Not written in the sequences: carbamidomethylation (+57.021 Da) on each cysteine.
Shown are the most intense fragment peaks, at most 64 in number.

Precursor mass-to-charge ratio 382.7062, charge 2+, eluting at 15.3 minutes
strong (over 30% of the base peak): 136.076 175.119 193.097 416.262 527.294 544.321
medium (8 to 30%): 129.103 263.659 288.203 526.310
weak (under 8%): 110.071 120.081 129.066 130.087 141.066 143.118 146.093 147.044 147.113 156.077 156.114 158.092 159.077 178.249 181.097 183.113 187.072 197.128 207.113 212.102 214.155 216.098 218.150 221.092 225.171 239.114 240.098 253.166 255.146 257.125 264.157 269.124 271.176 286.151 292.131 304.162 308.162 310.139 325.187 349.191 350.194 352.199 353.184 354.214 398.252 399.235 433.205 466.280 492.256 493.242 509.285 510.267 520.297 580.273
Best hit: FGSGQIR
Estimated confidence: 0.85
Mods: none
Calculated monoisotopic mass: 763.3977 Da
Error: +0.2 ppm
Cleavages seen: 4 of 6
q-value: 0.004
Measured neutral mass: 763.398 Da
Order not shown by the fragments: F1-S3
Peak labels: 120.081 is immonium F | 158.092 is y1-NH3 | 175.119 is y1 | 271.176 is y2-NH3 | 288.203 is y2 | 292.131 is b3 | 398.252 is y3-H2O | 399.235 is y3-NH3 | 416.262 is y3

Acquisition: In terms of species, the sample is from Moorella thermoacetica ATCC 39073. Peptides were produced with trypsin as the protease. Tandem mass spectra were obtained on Orbitrap Fusion Lumos by means of HCD fragmentation.